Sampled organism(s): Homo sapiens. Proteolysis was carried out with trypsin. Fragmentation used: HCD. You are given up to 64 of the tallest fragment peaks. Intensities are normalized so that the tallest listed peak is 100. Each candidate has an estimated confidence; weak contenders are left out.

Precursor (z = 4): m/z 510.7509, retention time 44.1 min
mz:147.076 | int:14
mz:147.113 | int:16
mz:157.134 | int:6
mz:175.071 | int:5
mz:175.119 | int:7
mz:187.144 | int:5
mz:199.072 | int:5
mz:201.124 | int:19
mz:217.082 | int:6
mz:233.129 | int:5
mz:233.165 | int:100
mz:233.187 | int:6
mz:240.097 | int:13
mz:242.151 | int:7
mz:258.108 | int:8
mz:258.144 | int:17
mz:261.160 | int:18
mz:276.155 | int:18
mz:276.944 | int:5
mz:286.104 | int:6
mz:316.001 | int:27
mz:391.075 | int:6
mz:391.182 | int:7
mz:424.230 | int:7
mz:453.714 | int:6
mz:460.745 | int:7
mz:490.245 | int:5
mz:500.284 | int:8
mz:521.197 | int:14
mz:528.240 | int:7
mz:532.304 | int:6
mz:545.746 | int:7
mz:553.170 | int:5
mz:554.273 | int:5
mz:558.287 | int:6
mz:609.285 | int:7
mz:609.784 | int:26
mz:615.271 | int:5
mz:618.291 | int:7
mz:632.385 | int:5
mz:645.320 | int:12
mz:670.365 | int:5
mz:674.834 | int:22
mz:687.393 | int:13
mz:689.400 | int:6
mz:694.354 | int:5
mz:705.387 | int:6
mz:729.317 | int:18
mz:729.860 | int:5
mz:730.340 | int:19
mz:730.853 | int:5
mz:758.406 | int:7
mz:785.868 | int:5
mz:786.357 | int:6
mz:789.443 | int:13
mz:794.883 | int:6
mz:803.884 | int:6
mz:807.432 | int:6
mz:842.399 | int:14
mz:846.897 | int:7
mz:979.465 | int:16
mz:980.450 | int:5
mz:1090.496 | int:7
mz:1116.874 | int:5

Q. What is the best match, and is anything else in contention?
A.
1) FISSEQLQQHLNSHDEK | 99%

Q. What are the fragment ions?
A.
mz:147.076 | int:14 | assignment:int SS-CO
mz:147.113 | int:16 | assignment:y1
mz:157.134 | int:6 | assignment:none
mz:175.071 | int:5 | assignment:int SS
mz:175.119 | int:7 | assignment:none
mz:187.144 | int:5 | assignment:none
mz:199.072 | int:5 | assignment:int SE-H2O
mz:201.124 | int:19 | assignment:int IS
mz:217.082 | int:6 | assignment:int SE
mz:233.129 | int:5 | assignment:none
mz:233.165 | int:100 | assignment:a2
mz:233.187 | int:6 | assignment:none
mz:240.097 | int:13 | assignment:int EQ-H2O
mz:242.151 | int:7 | assignment:int QL
mz:258.108 | int:8 | assignment:int EQ
mz:258.144 | int:17 | assignment:y2-H2O
mz:261.160 | int:18 | assignment:b2
mz:276.155 | int:18 | assignment:y2
mz:276.944 | int:5 | assignment:none
mz:286.104 | int:6 | assignment:none
mz:316.001 | int:27 | assignment:none
mz:391.075 | int:6 | assignment:none
mz:391.182 | int:7 | assignment:y3
mz:424.230 | int:7 | assignment:none
mz:453.714 | int:6 | assignment:none
mz:460.745 | int:7 | assignment:none
mz:490.245 | int:5 | assignment:none
mz:500.284 | int:8 | assignment:none
mz:521.197 | int:14 | assignment:none
mz:528.240 | int:7 | assignment:y4
mz:532.304 | int:6 | assignment:none
mz:545.746 | int:7 | assignment:y9-NH3^2+
mz:553.170 | int:5 | assignment:none
mz:554.273 | int:5 | assignment:none
mz:558.287 | int:6 | assignment:none
mz:609.285 | int:7 | assignment:y10-H2O^2+
mz:609.784 | int:26 | assignment:y10-NH3^2+
mz:615.271 | int:5 | assignment:y5
mz:618.291 | int:7 | assignment:y10^2+
mz:632.385 | int:5 | assignment:none
mz:645.320 | int:12 | assignment:none
mz:670.365 | int:5 | assignment:none
mz:674.834 | int:22 | assignment:y11^2+
mz:687.393 | int:13 | assignment:none
mz:689.400 | int:6 | assignment:none
mz:694.354 | int:5 | assignment:none
mz:705.387 | int:6 | assignment:none
mz:729.317 | int:18 | assignment:y6
mz:729.860 | int:5 | assignment:y12-H2O^2+
mz:730.340 | int:19 | assignment:none
mz:730.853 | int:5 | assignment:none
mz:758.406 | int:7 | assignment:none
mz:785.868 | int:5 | assignment:none
mz:786.357 | int:6 | assignment:none
mz:789.443 | int:13 | assignment:none
mz:794.883 | int:6 | assignment:none
mz:803.884 | int:6 | assignment:none
mz:807.432 | int:6 | assignment:none
mz:842.399 | int:14 | assignment:y7
mz:846.897 | int:7 | assignment:y14^2+
mz:979.465 | int:16 | assignment:y8
mz:980.450 | int:5 | assignment:none
mz:1090.496 | int:7 | assignment:y9-NH3
mz:1116.874 | int:5 | assignment:none